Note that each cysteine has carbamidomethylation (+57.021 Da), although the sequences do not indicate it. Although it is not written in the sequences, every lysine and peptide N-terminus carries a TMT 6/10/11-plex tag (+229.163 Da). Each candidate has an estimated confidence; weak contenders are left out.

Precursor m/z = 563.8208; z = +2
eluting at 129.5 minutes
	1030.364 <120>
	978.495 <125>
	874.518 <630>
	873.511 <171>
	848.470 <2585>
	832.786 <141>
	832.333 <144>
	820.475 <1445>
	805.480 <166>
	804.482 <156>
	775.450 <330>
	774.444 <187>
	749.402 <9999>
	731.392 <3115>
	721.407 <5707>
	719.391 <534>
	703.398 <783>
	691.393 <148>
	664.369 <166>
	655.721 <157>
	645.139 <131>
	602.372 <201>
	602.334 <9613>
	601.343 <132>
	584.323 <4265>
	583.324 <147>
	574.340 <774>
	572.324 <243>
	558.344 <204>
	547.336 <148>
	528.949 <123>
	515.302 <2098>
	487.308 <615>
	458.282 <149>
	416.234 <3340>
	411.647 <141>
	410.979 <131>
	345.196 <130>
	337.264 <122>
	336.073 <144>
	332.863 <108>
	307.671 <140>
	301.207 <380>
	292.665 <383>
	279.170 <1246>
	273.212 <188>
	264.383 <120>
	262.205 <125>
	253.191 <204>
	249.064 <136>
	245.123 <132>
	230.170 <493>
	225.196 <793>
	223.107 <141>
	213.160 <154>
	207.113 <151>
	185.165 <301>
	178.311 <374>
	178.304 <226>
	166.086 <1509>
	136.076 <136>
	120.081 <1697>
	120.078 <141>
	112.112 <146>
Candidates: {"ADVSFVLF": "99%"}
Mods: only the fixed ones | Formula: C52[13C]4H84N9[15N]O14 | Precursor error: -0.2 ppm | Explained intensity: 84% | Bonds covered: 7 of 7 | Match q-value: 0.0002 | Source protein: UMP-CMP kinase (Cmpk1, Q9DBP5) | Position in protein: 112-119 | Species: Mus musculus | Measured neutral mass: 1125.627 Da | Termini: one end was not made by the enzyme
Assignments:
	1030.364 <120> <unknown>
	978.495 <125> <unknown>
	874.518 <630> <unknown>
	873.511 <171> <unknown>
	848.470 <2585> <b6>
	832.786 <141> <unknown>
	832.333 <144> <unknown>
	820.475 <1445> <a6>
	805.480 <166> <unknown>
	804.482 <156> <unknown>
	775.450 <330> <unknown>
	774.444 <187> <unknown>
	749.402 <9999> <b5>
	731.392 <3115> <b5-H2O>
	721.407 <5707> <a5>
	719.391 <534> <unknown>
	703.398 <783> <unknown>
	691.393 <148> <unknown>
	664.369 <166> <unknown>
	655.721 <157> <unknown>
	645.139 <131> <unknown>
	602.372 <201> <unknown>
	602.334 <9613> <b4>
	601.343 <132> <unknown>
	584.323 <4265> <b4-H2O>
	583.324 <147> <unknown>
	574.340 <774> <a4>
	572.324 <243> <unknown>
	558.344 <204> <unknown>
	547.336 <148> <unknown>
	528.949 <123> <unknown>
	515.302 <2098> <b3>
	487.308 <615> <a3>
	458.282 <149> <unknown>
	416.234 <3340> <b2>
	411.647 <141> <unknown>
	410.979 <131> <unknown>
	345.196 <130> <unknown>
	337.264 <122> <unknown>
	336.073 <144> <unknown>
	332.863 <108> <unknown>
	307.671 <140> <unknown>
	301.207 <380> <b1>
	292.665 <383> <unknown>
	279.170 <1246> <y2>
	273.212 <188> <a1>
	264.383 <120> <unknown>
	262.205 <125> <unknown>
	253.191 <204> <unknown>
	249.064 <136> <unknown>
	245.123 <132> <unknown>
	230.170 <493> <tag ion>
	225.196 <793> <unknown>
	223.107 <141> <unknown>
	213.160 <154> <internal VL>
	207.113 <151> <unknown>
	185.165 <301> <internal VL-CO>
	178.311 <374> <unknown>
	178.304 <226> <unknown>
	166.086 <1509> <y1>
	136.076 <136> <unknown>
	120.081 <1697> <imm. F>
	120.078 <141> <unknown>
	112.112 <146> <unknown>

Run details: The sample was obtained from Mus musculus. Experimental condition: material: jejunal tissue. enzyme=trypsin. The instrument in this experiment was Orbitrap Fusion Lumos; ions were fragmented by HCD.